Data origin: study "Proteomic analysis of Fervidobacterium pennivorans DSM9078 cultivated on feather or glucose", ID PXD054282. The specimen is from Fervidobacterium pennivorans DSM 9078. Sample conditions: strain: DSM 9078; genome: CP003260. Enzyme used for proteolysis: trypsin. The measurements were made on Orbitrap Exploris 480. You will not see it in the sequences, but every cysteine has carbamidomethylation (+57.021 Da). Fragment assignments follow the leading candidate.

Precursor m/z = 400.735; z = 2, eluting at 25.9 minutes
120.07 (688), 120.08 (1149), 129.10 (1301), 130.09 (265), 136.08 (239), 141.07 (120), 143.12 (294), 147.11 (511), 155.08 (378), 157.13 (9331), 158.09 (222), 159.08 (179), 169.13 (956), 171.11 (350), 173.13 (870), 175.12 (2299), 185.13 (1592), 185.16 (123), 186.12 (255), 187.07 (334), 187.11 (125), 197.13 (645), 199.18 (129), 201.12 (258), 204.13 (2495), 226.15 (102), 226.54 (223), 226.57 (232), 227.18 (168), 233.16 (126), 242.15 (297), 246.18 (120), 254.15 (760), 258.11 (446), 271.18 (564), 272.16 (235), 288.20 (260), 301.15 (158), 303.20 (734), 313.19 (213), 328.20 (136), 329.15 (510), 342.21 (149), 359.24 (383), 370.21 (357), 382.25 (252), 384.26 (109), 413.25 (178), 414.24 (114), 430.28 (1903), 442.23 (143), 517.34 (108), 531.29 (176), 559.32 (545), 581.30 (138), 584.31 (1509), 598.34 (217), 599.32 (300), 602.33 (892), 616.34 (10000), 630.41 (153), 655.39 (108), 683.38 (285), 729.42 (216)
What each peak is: y1 +R at 175.12 | y2 +I at 288.20 | y3 +A at 359.24 | y4 +A at 430.28 | y5 +E at 559.32 | y6 +G at 616.34 | y7 +I at 729.42 | b2 +AI at 185.13 | b3 +G at 242.15 | b5 +EA at 442.23 | y1-NH3 at 158.09 | y2-NH3 at 271.18 | y3-NH3 at 342.21 | y4-NH3 at 413.25 | y6-NH3 at 599.32 | a2 at 157.13 | a5 at 414.24 | int IG-CO at 143.12 | int GE-CO at 159.08 | int IG at 171.11 | int GE at 187.07 | int GEA at 258.11 | int GEAA at 329.15
Shortlist: {"AIGEAAIR": 0.99}
Mods: none
Elemental formula: C34H61N11O11
Matched intensity: 63%
Protein: 2-oxoacid:ferredoxin oxidoreductase, alpha subunit (Ferpe_0349, H9UAE7)
Taxon: Fervidobacterium pennivorans
Neutral mass: 799.455 Da
Termini: one end was not made by the enzyme
Stretches of unproven order: none